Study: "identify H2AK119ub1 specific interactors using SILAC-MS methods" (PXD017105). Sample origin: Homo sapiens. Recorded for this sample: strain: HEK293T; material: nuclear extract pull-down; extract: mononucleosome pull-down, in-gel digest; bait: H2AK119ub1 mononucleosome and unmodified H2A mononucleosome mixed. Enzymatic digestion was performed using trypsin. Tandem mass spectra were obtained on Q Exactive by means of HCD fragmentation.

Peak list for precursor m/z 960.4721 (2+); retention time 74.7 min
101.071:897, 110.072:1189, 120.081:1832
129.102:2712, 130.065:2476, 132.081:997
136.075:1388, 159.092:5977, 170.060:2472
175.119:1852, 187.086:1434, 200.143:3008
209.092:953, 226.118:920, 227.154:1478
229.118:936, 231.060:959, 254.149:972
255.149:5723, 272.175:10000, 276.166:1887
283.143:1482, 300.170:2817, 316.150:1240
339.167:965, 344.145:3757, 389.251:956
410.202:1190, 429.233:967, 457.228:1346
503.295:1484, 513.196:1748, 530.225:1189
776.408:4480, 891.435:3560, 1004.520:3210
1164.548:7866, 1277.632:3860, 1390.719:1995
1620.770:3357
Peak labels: 175.119 = y1 +R, 276.166 = y2 +T, 389.251 = y3 +I, 503.295 = y4 +N, 776.408 = y6 +C[Carbamidomethyl]L, 891.435 = y7 +D, 1004.520 = y8 +L, 1164.548 = y9 +C[Carbamidomethyl], 1277.632 = y10 +L, 1390.719 = y11 +L, 1620.770 = y13 +N[Deamidated]D, 300.170 = b2 +WL, 530.225 = b4 +N[Deamidated]D, 513.196 = b4-NH3, 272.175 = a2, 229.118 = internal LN[Deamidated], 231.060 = internal N[Deamidated]D, 344.145 = internal LN[Deamidated]D, 457.228 = internal LN[Deamidated]DL, 159.092 = immonium W
Rank 1: WLN[Deamidated]DLLC[Carbamidomethyl]LDC[Carbamidomethyl]LNITR (confidence 0.95)
Formula: C83H134N22O26S2
Monoisotopic mass: 1918.9281 Da
Explained intensity: 65%
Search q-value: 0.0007
Protein match: RNA cytidine acetyltransferase (NAT10, Q9H0A0)
Position in protein: 480-494
Measured neutral mass: 1918.930 Da
Order taken from the database: W1-L2, N3-D4, C10-L11